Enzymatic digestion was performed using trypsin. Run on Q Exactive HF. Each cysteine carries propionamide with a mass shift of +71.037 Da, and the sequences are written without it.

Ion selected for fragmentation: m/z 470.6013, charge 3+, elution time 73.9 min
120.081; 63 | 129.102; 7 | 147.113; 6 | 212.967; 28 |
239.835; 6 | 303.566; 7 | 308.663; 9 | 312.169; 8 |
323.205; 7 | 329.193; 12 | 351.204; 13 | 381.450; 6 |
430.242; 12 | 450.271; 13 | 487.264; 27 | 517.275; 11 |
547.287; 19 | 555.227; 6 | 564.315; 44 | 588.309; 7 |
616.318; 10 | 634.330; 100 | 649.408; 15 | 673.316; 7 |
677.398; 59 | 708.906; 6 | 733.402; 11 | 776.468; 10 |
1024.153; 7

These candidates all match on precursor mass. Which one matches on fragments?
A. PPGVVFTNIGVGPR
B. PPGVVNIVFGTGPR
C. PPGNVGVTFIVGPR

B (PPGVVNIVFGTGPR).

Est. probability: 99%
Fragment matches: 120.081: immonium F | 308.663: y6-H2O²⁺ | 312.169: y3-NH3 | 329.193: y3 | 351.204: b4 | 430.242: y4 | 450.271: b5 | 487.264: y5 | 547.287: b6-NH3 | 564.315: b6 | 616.318: y6-H2O | 634.330: y6 | 649.408: a7 | 677.398: b7 | 733.402: y7 | 776.468: b8